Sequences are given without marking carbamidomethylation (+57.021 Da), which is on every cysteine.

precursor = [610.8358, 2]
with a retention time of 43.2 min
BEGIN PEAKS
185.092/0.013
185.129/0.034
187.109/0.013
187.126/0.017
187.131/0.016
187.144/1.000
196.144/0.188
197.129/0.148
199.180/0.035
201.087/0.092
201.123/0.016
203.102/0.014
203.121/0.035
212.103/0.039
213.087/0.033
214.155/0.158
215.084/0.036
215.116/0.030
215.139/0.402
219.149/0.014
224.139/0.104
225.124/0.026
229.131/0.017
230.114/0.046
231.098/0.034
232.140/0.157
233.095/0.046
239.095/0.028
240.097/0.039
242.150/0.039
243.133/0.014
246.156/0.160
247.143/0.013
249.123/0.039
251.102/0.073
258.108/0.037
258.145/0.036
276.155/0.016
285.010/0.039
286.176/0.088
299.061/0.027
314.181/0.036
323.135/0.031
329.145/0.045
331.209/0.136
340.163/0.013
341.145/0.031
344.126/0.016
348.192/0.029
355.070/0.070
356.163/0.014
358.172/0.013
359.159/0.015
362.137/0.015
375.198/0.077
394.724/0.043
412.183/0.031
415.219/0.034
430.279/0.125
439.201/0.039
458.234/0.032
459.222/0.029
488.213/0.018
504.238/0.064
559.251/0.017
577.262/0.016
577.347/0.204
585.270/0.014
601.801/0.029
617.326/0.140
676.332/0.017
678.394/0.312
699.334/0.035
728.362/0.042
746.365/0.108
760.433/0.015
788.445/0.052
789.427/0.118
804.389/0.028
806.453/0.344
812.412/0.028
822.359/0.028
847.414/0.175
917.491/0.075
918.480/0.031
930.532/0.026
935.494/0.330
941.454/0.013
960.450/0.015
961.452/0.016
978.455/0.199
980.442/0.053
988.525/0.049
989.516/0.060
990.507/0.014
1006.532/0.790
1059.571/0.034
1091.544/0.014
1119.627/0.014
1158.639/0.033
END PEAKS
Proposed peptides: {"TLAEQTFVVGR": "firm, 99%"}
Mods: none
Precursor error: +0.8 ppm
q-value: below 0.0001
Source protein: ATP-dependent RNA helicase (LMXM_16_0050, E9AQG1)
Residues: 125-135
Protein's organism: Leishmania mexicana
Residues whose order the peaks leave open: G10-R11
Identified fragments: internal LA = 185.129, a(2) = 187.144, b(2)-H2O = 197.129, internal AE = 201.087, internal QT-H2O = 212.103, y(2)-NH3 = 215.116, b(2) = 215.139, internal FV-CO = 219.149, internal QT = 230.114, y(2) = 232.140, internal EQ-H2O = 240.097, internal FV = 247.143, internal TF = 249.123, internal EQ = 258.108, b(3) = 286.176, y(3)-NH3 = 314.181, internal AEQ = 329.145, y(3) = 331.209, internal EQT-H2O = 341.145, internal TFV = 348.192, internal EQT = 359.159, y(7)-H2O(2+) = 394.724, b(4) = 415.219, y(4) = 430.279, y(5) = 577.347, y(6) = 678.394, y(7)-H2O = 788.445, y(7)-NH3 = 789.427, y(7) = 806.453, y(8)-H2O = 917.491, y(8) = 935.494, y(9)-H2O = 988.525, y(9) = 1006.532, y(10) = 1119.627

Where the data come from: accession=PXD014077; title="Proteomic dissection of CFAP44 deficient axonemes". The origin of the sample is Leishmania mexicana MHOM/GT/2001/U1103. The sample: strain: MHOM/GT/2001/U1103 Cas9 T7; material: flagellar skeletons (axonemes) of promastigotes; genotype: parental (Cas9 T7); extract: detergent- and salt-insoluble flagellar skeleton fraction. enzyme=trypsin. Fragmentation: HCD; instrument: Q Exactive.